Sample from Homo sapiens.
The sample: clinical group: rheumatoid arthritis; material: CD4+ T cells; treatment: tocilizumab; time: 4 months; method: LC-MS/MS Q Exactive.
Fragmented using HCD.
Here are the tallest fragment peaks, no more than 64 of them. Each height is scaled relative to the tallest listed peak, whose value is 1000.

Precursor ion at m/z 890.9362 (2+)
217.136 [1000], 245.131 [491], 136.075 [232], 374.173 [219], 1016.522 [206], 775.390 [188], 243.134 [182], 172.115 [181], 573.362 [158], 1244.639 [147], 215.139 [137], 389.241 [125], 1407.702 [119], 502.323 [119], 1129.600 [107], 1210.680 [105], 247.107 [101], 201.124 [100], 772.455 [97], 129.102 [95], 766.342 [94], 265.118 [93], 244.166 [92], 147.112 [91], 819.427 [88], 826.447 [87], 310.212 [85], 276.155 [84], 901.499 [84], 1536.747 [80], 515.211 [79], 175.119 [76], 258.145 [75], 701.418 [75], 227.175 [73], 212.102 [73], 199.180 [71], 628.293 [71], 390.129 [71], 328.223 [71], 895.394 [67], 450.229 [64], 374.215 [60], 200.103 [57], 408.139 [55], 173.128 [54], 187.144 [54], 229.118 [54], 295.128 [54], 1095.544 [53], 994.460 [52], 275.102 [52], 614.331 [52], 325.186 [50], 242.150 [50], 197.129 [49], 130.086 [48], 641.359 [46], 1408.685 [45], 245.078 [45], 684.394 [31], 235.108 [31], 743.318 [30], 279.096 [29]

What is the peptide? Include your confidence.
MLEYDIDEAQALLEK [99%]

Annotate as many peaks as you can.
* 217.136 = a2
* 245.131 = b2
* 136.075 = immonium Y
* 374.173 = b3
* 1016.522 = y9
* 243.134 = LE internal
* 573.362 = y5
* 1244.639 = y11
* 215.139 = LE-CO internal
* 389.241 = y3
* 1407.702 = y12
* 502.323 = y4
* 1129.600 = y10
* 201.124 = DI-CO internal
* 772.455 = y7
* 129.102 = y1-H2O
* 147.112 = y1
* 276.155 = y2
* 901.499 = y8
* 1536.747 = y13
* 258.145 = y2-H2O
* 701.418 = y6
* 227.175 = LL internal
* 199.180 = LL-CO internal
* 390.129 = EYD-H2O internal
* 200.103 = AQ internal
* 408.139 = EYD internal
* 229.118 = DI internal
* 130.086 = y1-NH3
* 245.078 = DE internal
* 684.394 = y6-NH3
* 279.096 = YD internal